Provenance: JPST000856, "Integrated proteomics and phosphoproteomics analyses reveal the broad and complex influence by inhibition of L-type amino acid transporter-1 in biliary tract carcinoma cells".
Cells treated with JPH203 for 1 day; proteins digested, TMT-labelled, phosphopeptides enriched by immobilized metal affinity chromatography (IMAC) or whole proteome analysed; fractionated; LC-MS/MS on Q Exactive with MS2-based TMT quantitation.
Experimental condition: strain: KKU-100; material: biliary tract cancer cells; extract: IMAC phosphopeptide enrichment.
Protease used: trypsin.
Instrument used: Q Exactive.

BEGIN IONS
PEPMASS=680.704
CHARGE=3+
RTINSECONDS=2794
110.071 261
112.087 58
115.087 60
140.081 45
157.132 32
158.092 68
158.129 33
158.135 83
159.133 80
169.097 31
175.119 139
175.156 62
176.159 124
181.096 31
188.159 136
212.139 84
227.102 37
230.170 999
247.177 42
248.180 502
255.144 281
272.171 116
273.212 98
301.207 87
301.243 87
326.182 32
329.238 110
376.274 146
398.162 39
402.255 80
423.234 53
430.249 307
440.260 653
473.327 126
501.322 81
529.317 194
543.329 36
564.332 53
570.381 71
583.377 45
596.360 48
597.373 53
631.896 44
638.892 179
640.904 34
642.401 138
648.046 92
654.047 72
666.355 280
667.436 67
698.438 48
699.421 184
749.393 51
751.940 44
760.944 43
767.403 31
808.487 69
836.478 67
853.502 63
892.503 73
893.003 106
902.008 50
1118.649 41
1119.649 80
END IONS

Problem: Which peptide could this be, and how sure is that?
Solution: [TMT6plex]-AEVLGHK[TMT6plex]T[Phospho]PEPAPR (0.99)

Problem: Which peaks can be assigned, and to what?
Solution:
* 175.119 = y1
* 272.171 = y2
* 440.260 = y4
* 666.355 = y6
* 301.207 = b1
* 430.249 = b2
* 529.317 = b3
* 642.401 = b4
* 699.421 = b5
* 836.478 = b6
* 597.373 = b7^2
* 158.092 = y1-NH3
* 255.144 = y2-NH3
* 326.182 = y3-NH3
* 423.234 = y4-NH3
* 749.393 = y7-H3PO4
* 638.892 = b8-H3PO4^2
* 751.940 = b10-H3PO4^2
* 273.212 = a1
* 402.255 = a2
* 501.322 = a3
* 808.487 = a6
* 648.046 = prec-H3PO4^3
* 169.097 = int. PA
* 227.102 = int. PE
* 110.071 = imm H
* 112.087 = imm R-NH3
* 230.170 = whole tag

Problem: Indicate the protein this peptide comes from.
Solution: Septin-9 (SEPTIN9, Q9UHD8), residues 135 to 148.

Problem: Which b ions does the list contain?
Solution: b1, b2, b3, b4, b5, b6 and b7.

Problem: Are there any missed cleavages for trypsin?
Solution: 1, namely after K7.

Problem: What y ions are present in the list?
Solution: y1, y2, y4 and y6.